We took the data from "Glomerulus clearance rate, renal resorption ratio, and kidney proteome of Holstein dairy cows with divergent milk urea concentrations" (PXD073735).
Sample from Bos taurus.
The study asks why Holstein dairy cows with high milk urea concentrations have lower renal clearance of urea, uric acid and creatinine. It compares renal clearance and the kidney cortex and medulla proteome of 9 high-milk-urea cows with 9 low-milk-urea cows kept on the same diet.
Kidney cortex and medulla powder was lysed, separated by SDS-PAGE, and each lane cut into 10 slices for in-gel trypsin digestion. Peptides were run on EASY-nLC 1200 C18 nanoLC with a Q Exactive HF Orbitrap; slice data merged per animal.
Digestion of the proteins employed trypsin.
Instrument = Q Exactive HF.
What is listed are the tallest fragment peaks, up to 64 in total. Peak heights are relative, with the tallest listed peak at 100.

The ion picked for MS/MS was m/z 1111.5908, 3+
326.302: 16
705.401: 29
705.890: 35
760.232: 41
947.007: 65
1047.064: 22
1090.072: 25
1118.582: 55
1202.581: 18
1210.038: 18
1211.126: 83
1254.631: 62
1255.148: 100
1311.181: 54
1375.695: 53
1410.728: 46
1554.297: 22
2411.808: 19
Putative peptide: ILSAQAQLSGQGSAQPSVEAPATPRPTATQLTR
Est. probability: 90%
Alternatives: none in contention
Precursor error: +0.6 ppm; Explained intensity: 51%; Bond coverage: 7 of 32; Neutral mass: 3331.751 Da; Residues whose order the peaks leave open: I1-Q5, A6-Q7, G10-Q11, S13-Q15, P16-R33
Matched peaks: 947.01 [y18(2+)], 1090.07 [y21(2+)], 1118.58 [y22(2+)], 1211.13 [y24(2+)], 1254.63 [y25(2+)], 1311.18 [y26(2+)], 1410.73 [y28(2+)]